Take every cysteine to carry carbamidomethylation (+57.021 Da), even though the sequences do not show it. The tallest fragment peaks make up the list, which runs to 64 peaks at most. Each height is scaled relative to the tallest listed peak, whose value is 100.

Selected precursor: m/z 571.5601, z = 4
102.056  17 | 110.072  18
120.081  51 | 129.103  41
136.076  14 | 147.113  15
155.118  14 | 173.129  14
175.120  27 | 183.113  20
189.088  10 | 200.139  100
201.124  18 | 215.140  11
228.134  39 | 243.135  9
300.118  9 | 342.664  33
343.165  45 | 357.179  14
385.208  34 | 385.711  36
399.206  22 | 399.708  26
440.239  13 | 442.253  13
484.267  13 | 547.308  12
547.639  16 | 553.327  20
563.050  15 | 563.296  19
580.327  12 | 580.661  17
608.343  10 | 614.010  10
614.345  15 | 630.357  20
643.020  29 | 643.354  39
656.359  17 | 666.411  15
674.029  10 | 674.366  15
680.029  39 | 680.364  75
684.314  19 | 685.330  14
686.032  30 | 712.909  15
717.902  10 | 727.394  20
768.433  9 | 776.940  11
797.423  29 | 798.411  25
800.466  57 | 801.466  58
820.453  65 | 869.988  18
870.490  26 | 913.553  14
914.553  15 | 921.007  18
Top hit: NLESTVSQIEKEKMLLQHR
Probability: 99%
Modified residues: none | Chemical formula: C97H167N29O32S | Monoisotopic mass: 2282.2053 Da | Error: +2.6 ppm | Intensity explained: 39% | Bonds covered: 12 of 18 | Protein match: Rho-associated protein kinase 1 (ROCK1, Q13464) | Location: 476-494 | Neutral mass: 2282.211 Da | Stretches of unproven order: N1-L2, E10-M14, Q17-H18
Peak annotations: 102.056 is immonium E, 110.072 is immonium H, 175.120 is y1, 200.139 is a2, 228.134 is b2, 357.179 is b3, 440.239 is y3, 547.308 is y13+++, 547.639 is y13+++ iso1, 553.327 is y4, 580.327 is y14+++, 580.661 is y14+++ iso1, 614.010 is y15+++, 614.345 is y15+++ iso1, 643.020 is y16+++, 643.354 is y16+++ iso1, 656.359 is y10++, 666.411 is y5, 686.032 is y17+++, 712.909 is y11++, 768.433 is y12-NH3++, 776.940 is y12++, 820.453 is y13++, 869.988 is y14++, 870.490 is y14++ iso1

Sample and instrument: In terms of species, the sample is from Homo sapiens. The digest was prepared with trypsin. Fragmentation was carried out by HCD.